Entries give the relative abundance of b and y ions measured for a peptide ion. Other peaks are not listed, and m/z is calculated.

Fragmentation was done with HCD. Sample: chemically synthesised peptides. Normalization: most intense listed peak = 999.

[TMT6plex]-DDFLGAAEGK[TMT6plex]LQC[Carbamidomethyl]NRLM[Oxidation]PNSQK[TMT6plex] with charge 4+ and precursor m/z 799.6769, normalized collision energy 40
345.197 450 b(1)
376.276 490 y(1)
401.735 70 y(5)++
460.224 999 b(2)
504.334 130 y(2)
591.366 210 y(3)
607.292 370 b(3)
705.409 90 y(4)
712.042 110 b(15)+++
720.377 230 b(4)
731.901 230 b(10)++
777.398 350 b(5)
788.443 90 b(11)++
802.462 410 y(5)
848.435 270 b(6)
852.472 90 b(12)++
867.453 20 y(12)++
919.472 150 b(7)
989.509 90 b(14)++
1048.515 110 b(8)
1105.536 30 b(9)
1410.712 70 b(21)++

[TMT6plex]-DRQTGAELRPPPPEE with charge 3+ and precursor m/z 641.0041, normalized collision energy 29
148.060 632 y(1)
251.153 300 b(2)++
315.182 200 b(3)++
345.197 466 b(1)
365.706 133 b(4)++
374.156 200 y(3)
394.217 166 b(5)++
429.735 100 b(6)++
471.209 599 y(4)
494.256 999 b(7)++
501.298 100 b(2)
550.799 233 b(8)++
567.793 100 y(10)++
568.261 266 y(5)
628.849 832 b(9)++
629.357 632 b(3)
665.314 632 y(6)
725.902 133 b(11)++
774.428 133 b(12)++
788.908 433 y(14)++
821.415 133 y(7)
887.476 333 b(14)++
934.499 200 y(8)
1191.600 100 y(11)

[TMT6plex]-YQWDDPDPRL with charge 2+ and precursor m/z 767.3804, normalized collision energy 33
385.256 999 y(3)
393.234 40 b(1)
521.292 50 b(2)
597.336 80 y(5)
707.371 20 b(3)
822.398 70 b(4)
937.425 250 b(5)
1149.505 280 b(7)